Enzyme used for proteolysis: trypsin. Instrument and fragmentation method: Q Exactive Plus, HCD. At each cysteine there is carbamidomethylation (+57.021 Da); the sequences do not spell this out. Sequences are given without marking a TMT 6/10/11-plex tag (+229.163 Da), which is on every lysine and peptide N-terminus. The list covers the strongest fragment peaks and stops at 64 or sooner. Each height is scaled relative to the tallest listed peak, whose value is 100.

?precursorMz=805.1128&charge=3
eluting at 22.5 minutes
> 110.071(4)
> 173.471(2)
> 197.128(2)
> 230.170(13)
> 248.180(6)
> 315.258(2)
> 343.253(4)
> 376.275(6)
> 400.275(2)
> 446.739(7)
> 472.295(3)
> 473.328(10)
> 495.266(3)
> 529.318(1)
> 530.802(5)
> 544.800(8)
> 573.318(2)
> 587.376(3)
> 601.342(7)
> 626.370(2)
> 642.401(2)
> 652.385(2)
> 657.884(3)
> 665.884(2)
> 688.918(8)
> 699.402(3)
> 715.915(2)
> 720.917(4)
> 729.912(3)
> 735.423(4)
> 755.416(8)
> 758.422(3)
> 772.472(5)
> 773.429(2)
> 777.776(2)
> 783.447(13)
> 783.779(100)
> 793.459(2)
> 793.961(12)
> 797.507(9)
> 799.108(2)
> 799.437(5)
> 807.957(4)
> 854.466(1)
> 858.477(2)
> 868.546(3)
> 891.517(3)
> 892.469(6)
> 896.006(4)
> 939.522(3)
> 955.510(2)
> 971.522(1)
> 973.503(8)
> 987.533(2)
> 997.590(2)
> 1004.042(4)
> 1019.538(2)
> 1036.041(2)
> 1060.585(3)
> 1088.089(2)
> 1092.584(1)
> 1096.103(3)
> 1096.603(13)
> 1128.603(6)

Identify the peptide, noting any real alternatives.
IEGLSEDKQGVM[+15.9949]FEK - very high

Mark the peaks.
y1 at 376.28, y3 at 652.39, y6 at 955.51, y8²⁺ at 720.92, y13²⁺ at 971.52, y14²⁺ at 1036.04, b1 at 343.25, b2 at 472.30, b3 at 529.32, b4 at 642.40, b6 at 858.48, b7 at 973.50, b8²⁺ at 665.88, b9²⁺ at 729.91, b10²⁺ at 758.42, b11²⁺ at 807.96, b14²⁺ at 1019.54, y4-CH4SO at 735.42, y6-CH4SO at 891.52, y8-CH4SO²⁺ at 688.92, y13-CH4SO²⁺ at 939.52, y14-CH4SO²⁺ at 1004.04, a1 at 315.26, precursor-CH4SO³⁺ at 783.78, precursor-H2O³⁺ at 799.11, tag ion at 230.17, precursor-H2O³⁺ isotope at 799.44

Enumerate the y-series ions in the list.
y1, y3, y6, y8, y13 and y14.